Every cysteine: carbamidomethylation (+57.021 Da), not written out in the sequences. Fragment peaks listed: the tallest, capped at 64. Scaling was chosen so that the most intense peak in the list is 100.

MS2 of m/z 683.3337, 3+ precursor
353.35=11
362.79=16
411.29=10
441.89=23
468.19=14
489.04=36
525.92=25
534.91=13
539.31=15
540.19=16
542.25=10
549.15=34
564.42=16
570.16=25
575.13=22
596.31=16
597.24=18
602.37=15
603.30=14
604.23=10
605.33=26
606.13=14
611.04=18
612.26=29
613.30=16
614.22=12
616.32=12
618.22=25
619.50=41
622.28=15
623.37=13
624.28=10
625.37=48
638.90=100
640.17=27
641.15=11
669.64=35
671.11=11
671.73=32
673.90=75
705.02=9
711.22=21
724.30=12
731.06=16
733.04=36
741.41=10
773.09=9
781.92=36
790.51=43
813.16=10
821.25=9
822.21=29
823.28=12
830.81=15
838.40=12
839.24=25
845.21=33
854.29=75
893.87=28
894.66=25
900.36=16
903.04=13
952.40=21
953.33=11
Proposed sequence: PM[+15.9949]QSKPQSPVIQATAGS[+79.9663]PK
Estimated probability: 0.95
Modified residues: oxidation on M2 and phosphorylation on S17 | Precursor error: -0.8 ppm | Backbone bonds with an ion: 11 of 18 | Organism: Mus musculus | Observed mass: 2046.979 Da
What each peak is:
- b17-H3PO4++, 854.29
- b15-H2O++, 781.92
- b12++, 669.64
- b10++, 549.15
- y6, 640.17
- b11++, 605.33
- y12++, 618.22
- y8, 839.24
- y11++, 575.13
- y9, 952.40
- y7, 711.22
- y14++, 731.06
- b8, 900.36
- y6-H2O, 622.28
- y5, 539.31
- y4, 468.19
- y16++, 838.40
- y9 13C, 953.33
- y6 13C, 641.15
- y3, 411.29
- y8-H3PO4, 741.41
- y6-H3PO4, 542.25
- b13++, 705.02

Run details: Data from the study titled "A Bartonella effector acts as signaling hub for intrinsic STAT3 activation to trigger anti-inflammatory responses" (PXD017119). The analysed material came from Mus musculus. Experimental condition: strain: JAWS II; extract: TiO2 phosphopeptide enrichment. Instrument used: LTQ Orbitrap Elite. Fragment tolerance: 0.5 m/z.